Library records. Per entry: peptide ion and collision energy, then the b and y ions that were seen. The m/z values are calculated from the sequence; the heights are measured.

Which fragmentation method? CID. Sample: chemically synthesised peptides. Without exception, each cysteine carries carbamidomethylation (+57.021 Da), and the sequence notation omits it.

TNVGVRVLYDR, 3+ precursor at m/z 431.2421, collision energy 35
175.119 22 y1
216.098 433 b2
283.650 22 y4(2+)
290.146 11 y2
314.182 11 b6(2+)
315.166 189 b3
363.716 22 b7(2+)
411.235 366 y6(2+)
420.259 67 b8(2+)
453.209 233 y3
460.769 155 y7(2+)
489.280 977 y8(2+)
538.814 999 y9(2+)
566.293 44 y4
595.836 155 y10(2+)
665.362 11 y5

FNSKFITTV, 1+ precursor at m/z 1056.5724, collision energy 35
349.151 30 b3
477.246 90 b4
580.334 20 y5
624.314 390 b5
708.429 90 y6
737.398 999 b6
795.461 110 y7
838.446 699 b7
909.504 20 y8
939.493 869 b8

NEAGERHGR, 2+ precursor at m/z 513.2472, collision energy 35
175.119 60 y1
232.140 50 y2
244.093 100 b2
263.154 160 y4(2+)
315.130 60 b3
327.675 10 y5(2+)
356.186 40 y6(2+)
369.199 250 y3
372.151 30 b4
391.704 999 y7(2+)
397.681 20 b7(2+)
426.191 50 b8(2+)
456.226 80 y8(2+)
501.194 70 b5
525.300 110 y4
657.295 130 b6
711.365 20 y6
782.402 40 y7
794.354 30 b7
851.375 100 b8

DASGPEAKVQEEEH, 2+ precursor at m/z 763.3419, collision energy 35
285.119 70 y2
331.125 20 b4
414.162 80 y3
449.717 30 y7(2+)
485.235 20 y8(2+)
492.243 20 b10(2+)
543.205 130 y4
549.757 20 y9(2+)
557.220 50 b6
598.283 330 y10(2+)
621.286 40 b12(2+)
626.794 480 y11(2+)
628.257 160 b7
670.310 649 y12(2+)
671.263 190 y5
685.807 70 b13(2+)
705.828 999 y13(2+)
756.352 30 b8
770.332 140 y6
855.421 210 b9
898.427 340 y7
969.464 340 y8
983.479 140 b10
1098.506 60 y9
1112.522 170 b11
1195.559 120 y10
1241.564 250 b12
1252.580 30 y11
1339.612 20 y12
1370.607 569 b13

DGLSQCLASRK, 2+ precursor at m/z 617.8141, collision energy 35
286.140 40 b3
303.214 20 y2
373.172 30 b4
390.246 90 y3
431.732 20 y7(2+)
461.283 130 y4
475.248 220 y8(2+)
501.230 10 b5
531.790 80 y9(2+)
544.761 10 b10(2+)
560.301 999 y10(2+)
574.367 90 y5
661.261 10 b6
734.398 180 y6
774.345 10 b7
845.382 30 b8
862.456 100 y7
932.414 30 b9
949.488 130 y8
1088.515 50 b10

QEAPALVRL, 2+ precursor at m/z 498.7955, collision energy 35
258.108 110 b2
288.203 460 y2
329.146 160 b3
334.726 999 y6(2+)
370.245 180 y7(2+)
387.271 659 y3
433.248 70 b8(2+)
571.393 100 y5
610.320 10 b6
668.445 430 y6
709.388 20 b7
739.482 200 y7